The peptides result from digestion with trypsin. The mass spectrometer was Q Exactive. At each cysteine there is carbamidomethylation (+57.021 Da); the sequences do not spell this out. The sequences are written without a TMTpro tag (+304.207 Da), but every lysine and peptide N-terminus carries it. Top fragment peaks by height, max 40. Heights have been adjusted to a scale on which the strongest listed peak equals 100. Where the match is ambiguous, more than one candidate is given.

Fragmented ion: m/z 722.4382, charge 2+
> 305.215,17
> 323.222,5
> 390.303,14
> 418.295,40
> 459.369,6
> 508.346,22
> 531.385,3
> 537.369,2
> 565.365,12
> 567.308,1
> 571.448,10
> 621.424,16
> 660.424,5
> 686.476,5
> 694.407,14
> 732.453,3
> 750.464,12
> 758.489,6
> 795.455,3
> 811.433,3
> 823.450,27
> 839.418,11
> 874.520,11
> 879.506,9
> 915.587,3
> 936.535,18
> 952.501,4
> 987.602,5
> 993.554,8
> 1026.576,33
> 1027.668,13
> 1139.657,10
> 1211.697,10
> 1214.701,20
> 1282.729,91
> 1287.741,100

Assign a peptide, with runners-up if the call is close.
LFEELGK
Confidence: near certain, 99%

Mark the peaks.
305.22 tag ion, 390.30 a1+, 418.30 b1+, 537.37 a2+, 565.37 b2+, 621.42 y3+, 694.41 b3+, 732.45 y4-H2O+, 750.46 y4+, 795.46 a4+, 823.45 b4+, 879.51 y5+, 936.54 b5+, 993.55 b6+, 1026.58 y6+